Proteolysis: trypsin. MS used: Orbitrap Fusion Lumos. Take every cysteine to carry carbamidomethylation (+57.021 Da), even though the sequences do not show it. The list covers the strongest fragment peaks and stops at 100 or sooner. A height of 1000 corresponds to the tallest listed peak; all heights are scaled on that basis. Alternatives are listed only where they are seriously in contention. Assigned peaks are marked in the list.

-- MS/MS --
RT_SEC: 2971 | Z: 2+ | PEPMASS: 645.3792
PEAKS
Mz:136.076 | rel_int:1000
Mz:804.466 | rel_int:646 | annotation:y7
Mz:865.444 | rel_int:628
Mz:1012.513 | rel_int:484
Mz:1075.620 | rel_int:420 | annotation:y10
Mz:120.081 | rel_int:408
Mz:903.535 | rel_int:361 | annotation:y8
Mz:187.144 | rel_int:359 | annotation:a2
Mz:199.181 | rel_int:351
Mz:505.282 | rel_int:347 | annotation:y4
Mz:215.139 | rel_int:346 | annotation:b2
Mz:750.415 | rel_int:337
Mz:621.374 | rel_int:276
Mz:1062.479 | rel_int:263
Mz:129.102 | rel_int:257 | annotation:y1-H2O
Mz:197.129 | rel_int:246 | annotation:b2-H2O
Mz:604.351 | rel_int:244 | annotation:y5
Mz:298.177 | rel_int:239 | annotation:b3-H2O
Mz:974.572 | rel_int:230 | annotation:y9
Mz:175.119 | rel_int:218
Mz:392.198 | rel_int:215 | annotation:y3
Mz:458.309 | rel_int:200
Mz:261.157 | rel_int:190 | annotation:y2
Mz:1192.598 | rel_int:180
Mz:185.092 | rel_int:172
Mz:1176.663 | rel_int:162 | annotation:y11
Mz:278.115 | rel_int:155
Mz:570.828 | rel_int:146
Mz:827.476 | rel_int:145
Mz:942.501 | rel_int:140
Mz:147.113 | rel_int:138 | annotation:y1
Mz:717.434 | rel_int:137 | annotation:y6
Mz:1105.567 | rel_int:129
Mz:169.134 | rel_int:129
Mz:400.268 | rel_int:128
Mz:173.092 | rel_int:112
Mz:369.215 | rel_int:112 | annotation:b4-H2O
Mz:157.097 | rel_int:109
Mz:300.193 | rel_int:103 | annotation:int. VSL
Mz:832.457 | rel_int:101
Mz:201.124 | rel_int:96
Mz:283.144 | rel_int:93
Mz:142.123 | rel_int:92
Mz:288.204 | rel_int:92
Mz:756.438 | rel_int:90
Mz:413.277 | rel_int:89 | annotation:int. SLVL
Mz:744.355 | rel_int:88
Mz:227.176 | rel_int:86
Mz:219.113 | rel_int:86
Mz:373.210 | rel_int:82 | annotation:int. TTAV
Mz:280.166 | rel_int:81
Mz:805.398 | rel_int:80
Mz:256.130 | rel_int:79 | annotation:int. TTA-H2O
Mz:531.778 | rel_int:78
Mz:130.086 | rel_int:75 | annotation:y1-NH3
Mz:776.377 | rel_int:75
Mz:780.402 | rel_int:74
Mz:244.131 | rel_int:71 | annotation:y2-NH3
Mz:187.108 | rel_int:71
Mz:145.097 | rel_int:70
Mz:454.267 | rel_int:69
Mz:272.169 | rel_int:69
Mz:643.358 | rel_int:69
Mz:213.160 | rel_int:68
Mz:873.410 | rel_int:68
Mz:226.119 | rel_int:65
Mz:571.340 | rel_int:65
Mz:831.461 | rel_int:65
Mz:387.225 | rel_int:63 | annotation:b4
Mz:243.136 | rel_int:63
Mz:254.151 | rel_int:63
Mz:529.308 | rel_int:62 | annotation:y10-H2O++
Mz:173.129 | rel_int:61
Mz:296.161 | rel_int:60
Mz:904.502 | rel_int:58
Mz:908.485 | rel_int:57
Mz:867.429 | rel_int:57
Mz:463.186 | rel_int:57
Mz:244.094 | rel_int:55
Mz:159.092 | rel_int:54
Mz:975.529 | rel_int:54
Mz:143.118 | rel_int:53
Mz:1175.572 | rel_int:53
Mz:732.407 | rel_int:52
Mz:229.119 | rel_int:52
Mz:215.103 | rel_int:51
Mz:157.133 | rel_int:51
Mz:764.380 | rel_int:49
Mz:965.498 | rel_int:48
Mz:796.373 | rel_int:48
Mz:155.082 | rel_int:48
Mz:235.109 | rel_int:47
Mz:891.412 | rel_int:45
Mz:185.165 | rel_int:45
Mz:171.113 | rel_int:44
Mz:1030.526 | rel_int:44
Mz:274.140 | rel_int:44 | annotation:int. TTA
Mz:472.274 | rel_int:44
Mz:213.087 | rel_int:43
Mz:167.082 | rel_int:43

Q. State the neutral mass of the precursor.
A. 1288.744 Da [(m/z − 1.00728) × 2].

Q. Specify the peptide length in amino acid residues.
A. Length: 12 residues.

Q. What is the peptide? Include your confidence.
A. ITTAVSLVLMNK 99%
Probable co-eluting peptide: GGYFDEYGIIR [z=2] - y1 = 175.12; b3 = 278.12; y2 = 288.20; y4 = 458.31; y5 = 621.37; y6 = 750.42; y7 = 865.44; y8 = 1012.51; y9 = 1175.57